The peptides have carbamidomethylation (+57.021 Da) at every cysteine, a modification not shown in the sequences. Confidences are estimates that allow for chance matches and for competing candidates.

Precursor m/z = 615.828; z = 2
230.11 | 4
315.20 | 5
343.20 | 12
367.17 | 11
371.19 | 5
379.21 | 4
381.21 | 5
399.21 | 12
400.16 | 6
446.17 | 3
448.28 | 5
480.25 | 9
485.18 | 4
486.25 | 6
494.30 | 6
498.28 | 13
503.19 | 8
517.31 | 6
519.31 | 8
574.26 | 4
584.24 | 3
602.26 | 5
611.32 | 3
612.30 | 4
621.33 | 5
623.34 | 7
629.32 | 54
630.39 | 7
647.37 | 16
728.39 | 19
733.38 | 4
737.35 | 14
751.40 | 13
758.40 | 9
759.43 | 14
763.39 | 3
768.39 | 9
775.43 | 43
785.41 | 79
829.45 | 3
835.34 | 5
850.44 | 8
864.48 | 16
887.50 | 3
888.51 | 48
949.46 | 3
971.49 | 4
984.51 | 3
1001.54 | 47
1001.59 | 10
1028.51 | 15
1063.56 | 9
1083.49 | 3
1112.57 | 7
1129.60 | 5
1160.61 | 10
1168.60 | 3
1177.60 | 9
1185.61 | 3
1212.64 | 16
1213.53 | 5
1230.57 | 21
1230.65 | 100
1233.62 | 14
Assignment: TQHLQELFSK (firm, 99%)
PTMs: none
Calculated mass: 1229.6404 Da
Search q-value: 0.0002
Precursor neutral mass: 1229.641 Da
Fragment ions: 1230.65 -> parent; 1001.54 -> y8; 864.48 -> y7; 737.35 -> b6; 751.40 -> y6; 367.17 -> b3; 480.25 -> b4; 850.44 -> b7; 1112.57 -> y9-NH3; 623.34 -> y5; 494.30 -> y4; 381.21 -> y3; 1129.60 -> y9; 230.11 -> b2; 733.38 -> y6-H2O; 984.51 -> y8-NH3

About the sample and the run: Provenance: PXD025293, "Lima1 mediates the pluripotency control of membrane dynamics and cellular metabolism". The biological material was derived from Mus musculus. Sample details: treatment: proximity-dependent biotinylation of Lima1 interactors; extract: anti-biotin antibody enrichment of biotinylated peptides. Enzyme used for proteolysis: trypsin. The instrument used was timsTOF Pro. Fragments with a clear isotope pattern were recalculated as singly charged ions.